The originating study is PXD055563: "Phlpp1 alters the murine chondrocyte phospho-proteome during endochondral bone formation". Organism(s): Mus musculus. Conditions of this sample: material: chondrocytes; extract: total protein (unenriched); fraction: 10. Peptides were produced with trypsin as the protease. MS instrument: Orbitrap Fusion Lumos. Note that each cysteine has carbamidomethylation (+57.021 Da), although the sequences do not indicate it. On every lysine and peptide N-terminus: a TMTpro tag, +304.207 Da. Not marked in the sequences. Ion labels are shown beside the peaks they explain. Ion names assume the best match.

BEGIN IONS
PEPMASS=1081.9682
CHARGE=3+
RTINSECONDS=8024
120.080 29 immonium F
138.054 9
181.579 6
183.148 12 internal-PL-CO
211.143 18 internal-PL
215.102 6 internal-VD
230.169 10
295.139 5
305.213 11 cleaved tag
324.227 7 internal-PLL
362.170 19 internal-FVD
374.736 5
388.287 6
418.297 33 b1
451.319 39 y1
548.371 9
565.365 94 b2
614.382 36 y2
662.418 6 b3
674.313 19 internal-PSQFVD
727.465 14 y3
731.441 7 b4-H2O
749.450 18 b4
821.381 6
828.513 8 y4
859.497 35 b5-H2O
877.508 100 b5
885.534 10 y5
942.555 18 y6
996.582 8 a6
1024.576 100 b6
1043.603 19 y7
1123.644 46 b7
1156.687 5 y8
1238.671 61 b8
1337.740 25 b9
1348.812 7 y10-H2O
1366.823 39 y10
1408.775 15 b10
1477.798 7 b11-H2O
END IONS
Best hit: LFPSQFVDVASLGLVPLLTGGTLYK (99%)
Molecular formula: C142[13C]14H249N29[15N]4O40 | Monoisotopic mass: 3242.8816 Da | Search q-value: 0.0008 | Protein match: SEC24 homolog D, COPII coat complex component (Sec24d, Q6NXL1) | Protein positions: 636-660 | Termini: one end was not made by the enzyme | Order not fixed by the main ion series: S11-V15, P16-L17